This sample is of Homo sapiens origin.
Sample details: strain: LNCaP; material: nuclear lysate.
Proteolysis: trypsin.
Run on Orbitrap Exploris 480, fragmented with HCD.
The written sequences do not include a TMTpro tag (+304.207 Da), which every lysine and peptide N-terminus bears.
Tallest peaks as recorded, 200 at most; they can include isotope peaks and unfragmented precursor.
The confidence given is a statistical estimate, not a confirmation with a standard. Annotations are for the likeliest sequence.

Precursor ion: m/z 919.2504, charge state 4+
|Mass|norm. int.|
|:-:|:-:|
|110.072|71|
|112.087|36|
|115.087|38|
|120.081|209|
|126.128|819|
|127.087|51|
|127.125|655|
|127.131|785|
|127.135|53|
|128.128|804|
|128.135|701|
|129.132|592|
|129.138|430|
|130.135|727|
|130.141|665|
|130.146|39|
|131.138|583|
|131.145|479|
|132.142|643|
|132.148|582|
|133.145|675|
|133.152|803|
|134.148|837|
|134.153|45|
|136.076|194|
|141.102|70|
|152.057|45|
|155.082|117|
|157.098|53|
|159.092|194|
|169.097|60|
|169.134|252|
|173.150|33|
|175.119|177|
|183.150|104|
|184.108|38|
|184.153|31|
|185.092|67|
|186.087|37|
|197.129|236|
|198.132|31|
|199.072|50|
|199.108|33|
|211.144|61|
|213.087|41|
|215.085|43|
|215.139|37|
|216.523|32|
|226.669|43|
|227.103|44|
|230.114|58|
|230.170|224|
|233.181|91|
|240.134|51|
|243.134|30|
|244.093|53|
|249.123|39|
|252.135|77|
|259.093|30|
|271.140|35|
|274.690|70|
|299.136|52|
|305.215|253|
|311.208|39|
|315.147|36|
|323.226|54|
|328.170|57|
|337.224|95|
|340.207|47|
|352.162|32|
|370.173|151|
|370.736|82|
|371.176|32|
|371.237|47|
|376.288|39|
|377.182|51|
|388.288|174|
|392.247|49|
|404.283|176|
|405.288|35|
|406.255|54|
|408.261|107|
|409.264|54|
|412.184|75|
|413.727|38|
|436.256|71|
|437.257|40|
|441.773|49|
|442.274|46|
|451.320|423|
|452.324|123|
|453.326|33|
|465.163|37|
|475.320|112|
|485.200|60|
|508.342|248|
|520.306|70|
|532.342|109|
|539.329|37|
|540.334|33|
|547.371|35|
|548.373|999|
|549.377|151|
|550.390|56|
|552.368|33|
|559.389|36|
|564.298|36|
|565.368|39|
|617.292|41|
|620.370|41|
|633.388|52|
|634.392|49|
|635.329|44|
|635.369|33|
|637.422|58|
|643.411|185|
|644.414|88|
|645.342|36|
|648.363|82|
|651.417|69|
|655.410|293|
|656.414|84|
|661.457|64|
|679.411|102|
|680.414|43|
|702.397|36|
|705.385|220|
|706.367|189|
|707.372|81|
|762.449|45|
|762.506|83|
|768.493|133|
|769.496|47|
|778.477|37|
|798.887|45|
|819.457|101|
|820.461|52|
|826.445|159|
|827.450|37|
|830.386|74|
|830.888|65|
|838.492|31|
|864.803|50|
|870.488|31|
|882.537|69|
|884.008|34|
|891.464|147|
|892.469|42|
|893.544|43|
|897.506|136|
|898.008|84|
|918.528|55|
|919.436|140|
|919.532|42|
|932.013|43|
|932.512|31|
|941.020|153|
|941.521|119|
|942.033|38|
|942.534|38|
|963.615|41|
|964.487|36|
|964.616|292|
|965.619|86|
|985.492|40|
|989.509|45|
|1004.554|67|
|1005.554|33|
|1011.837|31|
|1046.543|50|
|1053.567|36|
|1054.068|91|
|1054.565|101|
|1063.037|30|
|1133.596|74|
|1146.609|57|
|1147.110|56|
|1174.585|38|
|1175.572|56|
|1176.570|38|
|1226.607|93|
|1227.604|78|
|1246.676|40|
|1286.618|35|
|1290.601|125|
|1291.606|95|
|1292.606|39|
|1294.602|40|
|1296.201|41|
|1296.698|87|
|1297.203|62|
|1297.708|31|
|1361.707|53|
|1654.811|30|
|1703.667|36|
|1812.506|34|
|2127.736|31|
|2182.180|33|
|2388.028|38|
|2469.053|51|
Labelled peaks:
451.320 y1
548.373 y2
274.690 y2^2
661.457 y3
762.506 y4
893.544 y5
392.247 b1
520.306 b2
648.363 b3
705.385 b4
891.464 b5
1004.554 b6
1133.596 b7
1246.676 b8
1361.707 b9
897.506 b10^2
941.020 b11^2
1054.068 b13^2
1146.609 b15^2
932.013 b11-18^2
620.370 a3
377.182 internal QFT
412.184 internal PEGQ
635.369 internal DKS
120.081 imm. F
159.092 imm. W
305.215 tag ion
126.128 reporter
127.125 reporter
127.131 reporter
127.135 reporter
128.128 reporter
128.135 reporter
129.132 reporter
129.138 reporter
130.135 reporter
130.141 reporter
130.146 reporter
131.138 reporter
131.145 reporter
132.142 reporter
132.148 reporter
133.145 reporter
133.152 reporter
134.148 reporter
134.153 reporter
452.324 y1 isotope
453.326 y1 2nd isotope
549.377 y2 isotope
892.469 b5 isotope
898.008 b10^2 isotope
932.512 b11-18^2 isotope
941.521 b11^2 isotope
1005.554 b6 isotope
1054.565 b13^2 isotope
1147.110 b15^2 isotope
Best candidate: SQQGWLEIDKSPEGQFTQLMTLPK (0.99)
Modified residues: only the fixed ones; Calculated mass: 3673.0007 Da; Precursor mass error: -7.7 ppm; Backbone bonds with an ion: 18 of 23; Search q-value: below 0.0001; Protein match: Phosphatidate cytidylyltransferase, mitochondrial (TAMM41, Q96BW9); Location: 230-253; Protein's organism: Homo sapiens; Neutral mass: 3672.972 Da; Order not fixed by the main ion series: P12-E13, G14-Q15, F16-L19